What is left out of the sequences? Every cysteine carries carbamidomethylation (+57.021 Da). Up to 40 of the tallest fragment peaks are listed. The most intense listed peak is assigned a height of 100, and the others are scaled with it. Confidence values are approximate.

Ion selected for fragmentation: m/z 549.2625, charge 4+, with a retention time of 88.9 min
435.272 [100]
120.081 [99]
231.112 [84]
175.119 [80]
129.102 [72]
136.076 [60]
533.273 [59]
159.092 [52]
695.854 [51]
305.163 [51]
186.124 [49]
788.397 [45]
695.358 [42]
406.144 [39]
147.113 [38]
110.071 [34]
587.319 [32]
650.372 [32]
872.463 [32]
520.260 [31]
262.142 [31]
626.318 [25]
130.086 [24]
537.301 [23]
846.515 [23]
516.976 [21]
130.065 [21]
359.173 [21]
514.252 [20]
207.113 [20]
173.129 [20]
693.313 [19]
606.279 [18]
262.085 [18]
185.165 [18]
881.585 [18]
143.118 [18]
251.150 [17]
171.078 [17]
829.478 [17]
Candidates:
- [Gln->pyro-Glu]-QFM[Oxidation]NVWTDHEKEIFKDK | 90%
Mods: cyclisation to pyroglutamate on the N-terminus and oxidation on M3
Calculated monoisotopic mass: 2193.0201 Da
Matched intensity: 45%
Protein's organism: Mus musculus
Observed mass: 2193.021 Da
Order not shown by the fragments: Q1-M3, N4-V5, T7-D8, H9-I13, F14-K15
Interpreted peaks: 147.11 (y1), 262.14 (y2), 537.30 (y4), 587.32 (y9^2), 695.36 (y11^2), 788.40 (y12^2), 406.14 (b3), 129.10 (y1-H2O), 130.09 (y1-NH3), 231.11 (a2), 110.07 (immonium H), 120.08 (immonium F), 159.09 (immonium W), 695.85 (y11^2 iso1)

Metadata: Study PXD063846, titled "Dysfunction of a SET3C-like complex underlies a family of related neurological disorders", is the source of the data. The sample was sourced from Mus musculus. Conditions of this sample: strain: Flp-In T-REx 293; material: cells; genotype: TBLR1 knockout; treatment: bait: wild-type TBLR1-mCherry. The protease used was trypsin. Tandem mass spectra were obtained by HCD.